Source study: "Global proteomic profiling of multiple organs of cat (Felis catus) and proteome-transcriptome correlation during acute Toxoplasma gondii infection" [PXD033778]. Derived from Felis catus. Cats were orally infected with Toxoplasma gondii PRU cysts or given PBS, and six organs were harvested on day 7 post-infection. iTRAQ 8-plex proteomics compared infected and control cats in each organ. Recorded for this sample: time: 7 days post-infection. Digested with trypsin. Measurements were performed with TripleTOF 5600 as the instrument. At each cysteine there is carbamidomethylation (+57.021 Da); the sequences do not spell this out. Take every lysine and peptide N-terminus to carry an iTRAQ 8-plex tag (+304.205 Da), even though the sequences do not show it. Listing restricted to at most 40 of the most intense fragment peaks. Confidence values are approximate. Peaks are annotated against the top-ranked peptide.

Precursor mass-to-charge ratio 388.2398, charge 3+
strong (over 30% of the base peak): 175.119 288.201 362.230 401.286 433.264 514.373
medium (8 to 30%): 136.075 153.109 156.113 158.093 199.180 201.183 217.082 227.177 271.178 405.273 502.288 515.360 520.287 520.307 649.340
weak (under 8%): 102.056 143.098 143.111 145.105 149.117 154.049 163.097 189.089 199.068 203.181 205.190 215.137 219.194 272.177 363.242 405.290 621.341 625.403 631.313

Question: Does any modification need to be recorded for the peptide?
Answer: Modifications to report: none.

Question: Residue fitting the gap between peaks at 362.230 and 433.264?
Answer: The step is 71.034; alanine (A) has residue mass 71.037 and matches it.

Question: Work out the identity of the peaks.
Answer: 175.119 = y1 | 288.201 = y2 | 401.286 = y3 | 514.373 = y4 | 362.230 = b1 | 433.264 = b2 | 520.307 = b3 | 649.340 = b4 | 158.093 = y1-NH3 | 271.178 = y2-NH3 | 625.403 = y5-H2O | 502.288 = b3-H2O | 405.273 = a2 | 199.068 = int. SE-H2O | 217.082 = int. SE | 102.056 = E immonium

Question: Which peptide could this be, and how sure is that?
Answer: GASEIILR (confidence 99%)